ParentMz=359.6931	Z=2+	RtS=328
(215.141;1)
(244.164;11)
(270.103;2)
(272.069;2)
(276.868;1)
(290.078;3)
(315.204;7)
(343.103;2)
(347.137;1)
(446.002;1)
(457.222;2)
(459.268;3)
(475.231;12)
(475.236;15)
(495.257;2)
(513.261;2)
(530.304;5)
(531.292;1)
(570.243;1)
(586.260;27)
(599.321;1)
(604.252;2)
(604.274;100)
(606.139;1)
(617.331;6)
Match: TSAGNLR
Confidence: good
Next best: nothing close
Chemical formula: C28H51N11O11; Calculated monoisotopic mass: 717.3770 Da; Matched intensity: 7%; Cleavages seen: 3 of 6; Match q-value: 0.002; Neutral mass: 717.372 Da; Order not fixed by the main ion series: G4-R7
Peak assignments: 617.331 (y(6)), 530.304 (y(5)), 459.268 (y(4)), 599.321 (y(6)-H2O)

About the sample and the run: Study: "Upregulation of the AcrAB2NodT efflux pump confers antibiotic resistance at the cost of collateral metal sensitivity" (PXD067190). The sample under study is from Caulobacter vibrioides. The sample: material: whole cells (total protein fraction). Peptides were generated by digestion with trypsin. Note that the instrument was timsTOF Pro.